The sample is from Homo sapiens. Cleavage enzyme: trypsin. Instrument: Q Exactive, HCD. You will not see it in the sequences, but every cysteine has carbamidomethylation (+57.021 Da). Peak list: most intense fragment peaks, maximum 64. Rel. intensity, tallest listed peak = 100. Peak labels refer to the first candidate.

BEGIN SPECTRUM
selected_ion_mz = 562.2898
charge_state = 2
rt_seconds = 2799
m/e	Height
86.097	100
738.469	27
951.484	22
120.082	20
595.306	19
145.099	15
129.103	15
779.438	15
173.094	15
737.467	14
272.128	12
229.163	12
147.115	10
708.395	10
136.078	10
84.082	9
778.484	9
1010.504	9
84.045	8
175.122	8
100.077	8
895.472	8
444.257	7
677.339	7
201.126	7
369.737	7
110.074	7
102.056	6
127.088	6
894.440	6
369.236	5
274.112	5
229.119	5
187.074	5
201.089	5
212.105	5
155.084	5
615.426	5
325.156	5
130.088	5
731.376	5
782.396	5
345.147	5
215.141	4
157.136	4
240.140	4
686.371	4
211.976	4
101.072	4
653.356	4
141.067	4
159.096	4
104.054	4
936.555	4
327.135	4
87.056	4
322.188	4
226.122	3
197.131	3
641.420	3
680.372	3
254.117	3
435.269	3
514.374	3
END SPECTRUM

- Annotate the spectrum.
  86.097: immonium L/I | 951.484: y(8)+ | 120.082: immonium F | 595.306: y(4)+ | 145.099: a(2)+ | 779.438: y(6)+ | 173.094: b(2)+ | 708.395: y(5)+ | 175.122: y(1)+ | 894.440: y(7)+ | 187.074: DA internal | 212.105: b(3)-H2O+ | 155.084: b(2)-H2O+ | 345.147: b(4)+ | 327.135: b(4)-H2O+ | 322.188: y(2)+ | 435.269: y(3)+

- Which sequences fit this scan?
  1) ATGDAICIFR (near certain)

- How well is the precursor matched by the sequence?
  Compared with the calculated m/z (562.2819), the error amounts to +14.1 ppm.

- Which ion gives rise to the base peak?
  Peak m/z 86.097 -> immonium L/I: the immonium ion of leucine or isoleucine.